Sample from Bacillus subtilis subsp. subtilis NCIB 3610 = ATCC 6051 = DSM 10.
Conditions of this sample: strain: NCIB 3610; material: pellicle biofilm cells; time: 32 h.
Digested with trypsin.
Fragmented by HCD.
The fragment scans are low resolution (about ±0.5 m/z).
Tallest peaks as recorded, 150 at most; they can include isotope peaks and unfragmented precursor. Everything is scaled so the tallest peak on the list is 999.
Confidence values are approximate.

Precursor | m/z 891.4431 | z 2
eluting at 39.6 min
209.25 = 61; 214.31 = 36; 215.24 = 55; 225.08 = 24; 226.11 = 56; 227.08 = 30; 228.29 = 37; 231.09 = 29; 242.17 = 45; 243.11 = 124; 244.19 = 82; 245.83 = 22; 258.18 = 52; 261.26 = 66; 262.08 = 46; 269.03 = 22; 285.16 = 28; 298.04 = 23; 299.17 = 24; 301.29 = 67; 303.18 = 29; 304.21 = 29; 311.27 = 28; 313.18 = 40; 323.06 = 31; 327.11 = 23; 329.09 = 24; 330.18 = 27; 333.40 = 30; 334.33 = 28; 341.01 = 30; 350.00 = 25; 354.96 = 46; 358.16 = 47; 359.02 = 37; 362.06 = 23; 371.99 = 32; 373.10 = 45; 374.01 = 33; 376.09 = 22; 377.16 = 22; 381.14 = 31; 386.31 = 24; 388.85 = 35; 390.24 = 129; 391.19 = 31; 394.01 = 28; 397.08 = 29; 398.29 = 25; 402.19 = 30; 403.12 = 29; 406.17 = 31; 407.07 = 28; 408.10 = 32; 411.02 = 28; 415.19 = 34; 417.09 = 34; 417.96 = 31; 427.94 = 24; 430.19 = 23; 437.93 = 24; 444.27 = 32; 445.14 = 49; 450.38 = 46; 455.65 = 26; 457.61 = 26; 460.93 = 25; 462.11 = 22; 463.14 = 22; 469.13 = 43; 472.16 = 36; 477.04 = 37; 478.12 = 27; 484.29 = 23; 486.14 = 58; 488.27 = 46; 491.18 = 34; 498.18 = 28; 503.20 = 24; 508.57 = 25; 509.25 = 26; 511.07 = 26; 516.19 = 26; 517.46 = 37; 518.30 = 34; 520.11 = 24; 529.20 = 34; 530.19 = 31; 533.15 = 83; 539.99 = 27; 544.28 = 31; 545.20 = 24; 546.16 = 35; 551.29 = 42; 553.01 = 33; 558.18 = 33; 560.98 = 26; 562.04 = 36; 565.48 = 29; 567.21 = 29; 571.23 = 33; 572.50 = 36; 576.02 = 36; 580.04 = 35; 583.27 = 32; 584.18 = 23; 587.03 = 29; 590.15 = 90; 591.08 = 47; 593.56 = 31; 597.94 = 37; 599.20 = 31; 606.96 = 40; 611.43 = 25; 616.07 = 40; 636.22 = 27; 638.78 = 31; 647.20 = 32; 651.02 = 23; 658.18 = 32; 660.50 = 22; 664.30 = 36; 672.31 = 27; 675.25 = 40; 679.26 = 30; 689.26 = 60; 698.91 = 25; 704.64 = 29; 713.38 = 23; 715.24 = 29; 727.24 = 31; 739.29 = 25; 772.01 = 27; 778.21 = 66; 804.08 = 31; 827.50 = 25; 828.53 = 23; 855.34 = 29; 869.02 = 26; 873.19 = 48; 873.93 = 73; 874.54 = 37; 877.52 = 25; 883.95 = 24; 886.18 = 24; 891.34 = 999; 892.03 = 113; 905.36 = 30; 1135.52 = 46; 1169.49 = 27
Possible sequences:
  NKFSVAMVTDVGGVDDK: almost certain
Formula: C76H124N20O27S; Calculated monoisotopic mass: 1780.8665 Da; Precursor mass error: +2.9 ppm; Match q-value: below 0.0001
Fragment matches: [(225.08, "b2-H2O"), (243.11, "b2"), (262.08, "y2"), (362.06, "a3"), (373.10, "b3-NH3"), (377.16, "y3"), (390.24, "b3"), (391.19, "b3 isotope"), (516.19, "y5-NH3"), (533.15, "y5"), (558.18, "b5-H2O"), (590.15, "y6"), (591.08, "y6 isotope"), (647.20, "b6"), (689.26, "y7"), (778.21, "b7"), (905.36, "y9"), (1135.52, "y11")]